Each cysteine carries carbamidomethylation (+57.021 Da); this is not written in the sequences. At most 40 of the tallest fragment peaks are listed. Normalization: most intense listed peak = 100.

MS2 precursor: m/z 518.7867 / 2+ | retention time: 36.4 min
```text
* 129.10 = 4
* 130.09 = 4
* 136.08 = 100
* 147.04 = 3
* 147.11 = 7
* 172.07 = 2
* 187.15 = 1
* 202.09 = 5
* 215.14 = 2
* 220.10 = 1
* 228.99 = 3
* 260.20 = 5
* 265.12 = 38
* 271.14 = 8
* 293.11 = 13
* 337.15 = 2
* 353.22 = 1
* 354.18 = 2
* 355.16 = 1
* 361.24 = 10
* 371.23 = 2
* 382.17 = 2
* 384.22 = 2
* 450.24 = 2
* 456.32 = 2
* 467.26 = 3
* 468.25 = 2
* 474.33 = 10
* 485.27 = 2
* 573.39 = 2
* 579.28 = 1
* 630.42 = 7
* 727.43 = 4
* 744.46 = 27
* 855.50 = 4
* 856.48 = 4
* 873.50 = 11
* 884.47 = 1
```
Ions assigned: 147.11 is y(1) | 260.20 is y(2) | 361.24 is y(3) | 474.33 is y(4) | 573.39 is y(5) | 630.42 is y(6) | 744.46 is y(7) | 873.50 is y(8) | 293.11 is b(2) | 129.10 is y(1)-H2O | 130.09 is y(1)-NH3 | 456.32 is y(4)-H2O | 727.43 is y(7)-NH3 | 855.50 is y(8)-H2O | 856.48 is y(8)-NH3 | 265.12 is a(2) | 172.07 is internal-NG | 187.15 is internal-LT-CO | 215.14 is internal-LT | 271.14 is internal-NGV | 371.23 is internal-GVLT | 384.22 is internal-NGVL | 136.08 is immonium Y
Candidates:
- YENGVLTLK | 99%
Modified residues: none
Calculated mass: 1035.5601 Da
Precursor mass error: -1.2 ppm
Bond coverage: 8 of 8
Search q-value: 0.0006
Neutral mass: 1035.559 Da
Order taken from the database: none

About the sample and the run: The sample: organism: Metallosphaera javensis; material: whole cells; treatment: none (host monoculture). The protease used was trypsin. Recorded with HCD fragmentation (instrument: Orbitrap Exploris 480).